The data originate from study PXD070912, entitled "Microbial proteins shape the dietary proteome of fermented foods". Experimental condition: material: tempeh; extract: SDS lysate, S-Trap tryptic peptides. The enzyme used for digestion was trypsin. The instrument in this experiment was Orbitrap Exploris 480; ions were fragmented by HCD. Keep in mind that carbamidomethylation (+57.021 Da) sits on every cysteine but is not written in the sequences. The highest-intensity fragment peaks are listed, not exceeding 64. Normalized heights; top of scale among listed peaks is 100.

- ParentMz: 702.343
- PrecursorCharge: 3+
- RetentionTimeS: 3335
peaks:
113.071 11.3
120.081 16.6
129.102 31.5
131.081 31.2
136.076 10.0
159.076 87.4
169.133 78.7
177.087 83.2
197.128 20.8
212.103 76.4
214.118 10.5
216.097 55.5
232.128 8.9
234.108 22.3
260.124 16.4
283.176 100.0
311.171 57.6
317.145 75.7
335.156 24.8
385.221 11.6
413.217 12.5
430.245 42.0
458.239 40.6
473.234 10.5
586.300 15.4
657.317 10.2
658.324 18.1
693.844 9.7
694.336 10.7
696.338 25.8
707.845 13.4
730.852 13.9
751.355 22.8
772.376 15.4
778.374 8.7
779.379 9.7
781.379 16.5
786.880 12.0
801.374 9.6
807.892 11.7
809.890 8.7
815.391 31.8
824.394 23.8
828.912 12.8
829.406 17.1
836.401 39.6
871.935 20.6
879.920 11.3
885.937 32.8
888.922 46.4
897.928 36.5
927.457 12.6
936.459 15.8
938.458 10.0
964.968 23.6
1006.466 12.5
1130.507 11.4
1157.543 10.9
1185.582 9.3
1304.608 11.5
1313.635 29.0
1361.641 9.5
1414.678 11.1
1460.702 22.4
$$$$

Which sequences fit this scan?
GGPVFGAGKDEDKQDLGVTGTG - very high, 99%

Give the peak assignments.
177.087 (y2); 234.108 (y3); 335.156 (y4); 824.394 (y17(2+)); 897.928 (y18(2+)); 212.103 (b3); 311.171 (b4); 458.239 (b5); 586.300 (b7); 1130.507 (b12); 751.355 (b15(2+)); 807.892 (b16(2+)); 836.401 (b17(2+)); 885.937 (b18(2+)); 936.459 (b19(2+)); 964.968 (b20(2+)); 159.076 (y2-H2O); 216.097 (y3-H2O); 317.145 (y4-H2O); 473.234 (y6-H2O); 829.406 (y9-H2O); 786.880 (y16-H2O(2+)); 815.391 (y17-H2O(2+)); 888.922 (y18-H2O(2+)); 938.458 (y19-H2O(2+)); 927.457 (b19-H2O(2+)); 283.176 (a4); 430.245 (a5); 696.338 (precursor-H2O(3+)); 169.133 (int(PV-CO)); 197.128 (int(PV)); 260.124 (int(TGT)); 120.081 (imm. F)

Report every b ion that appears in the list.
b3, b4, b5, b7, b12, b15, b16, b17, b18, b19 and b20.